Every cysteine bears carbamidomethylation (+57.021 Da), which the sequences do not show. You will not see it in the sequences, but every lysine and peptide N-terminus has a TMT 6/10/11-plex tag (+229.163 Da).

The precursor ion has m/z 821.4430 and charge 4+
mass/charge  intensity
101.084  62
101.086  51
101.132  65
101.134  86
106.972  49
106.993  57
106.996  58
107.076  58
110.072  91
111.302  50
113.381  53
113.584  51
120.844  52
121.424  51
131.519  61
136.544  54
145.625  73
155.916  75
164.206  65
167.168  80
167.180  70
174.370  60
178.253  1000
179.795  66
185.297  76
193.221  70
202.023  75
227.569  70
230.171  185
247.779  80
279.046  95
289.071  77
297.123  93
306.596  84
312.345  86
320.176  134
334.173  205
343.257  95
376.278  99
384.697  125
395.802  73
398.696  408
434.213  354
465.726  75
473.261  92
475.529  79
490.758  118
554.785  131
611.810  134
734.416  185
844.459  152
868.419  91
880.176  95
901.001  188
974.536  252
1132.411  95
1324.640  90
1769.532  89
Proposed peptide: NEGHQ(+0.98)AIQNIFISTADNEKEHAK (98%)
PTMs: deamidation on Q5; Elemental formula: C134[13C]12H231N36[15N]3O46; Calculated monoisotopic mass: 3281.7249 Da; Precursor mass error: +5.5 ppm; Explained intensity: 35%; Protein: Rubrerythrin (Dhaf_0382, B8G1S6); Location: 35-57; Protein's organism: Desulfitobacterium hafniense; Neutral mass: 3281.743 Da; Order not fixed by the main ion series: N1-E2, G3-H4, S13-A22
Fragment annotation:
* 376.278 = y1
* 844.459 = y11^2
* 901.001 = y12^2
* 974.536 = y13^2
* 473.261 = b2
* 334.173 = b4^2
* 398.696 = b5^2
* 434.213 = b6^2
* 490.758 = b7^2
* 554.785 = b8^2
* 611.810 = b9^2
* 110.072 = imm(H)
* 230.171 = tag ion

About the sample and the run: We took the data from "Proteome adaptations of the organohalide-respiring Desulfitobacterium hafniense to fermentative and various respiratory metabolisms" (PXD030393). The sample derives from Desulfitobacterium hafniense DCB-2. Sample conditions: strain: DCB-2; material: cells; extract: OFF-Gel peptide fraction; fraction: 03. Digestion: trypsin. For these measurements the instrument was Orbitrap Fusion Lumos and fragmentation was done by HCD.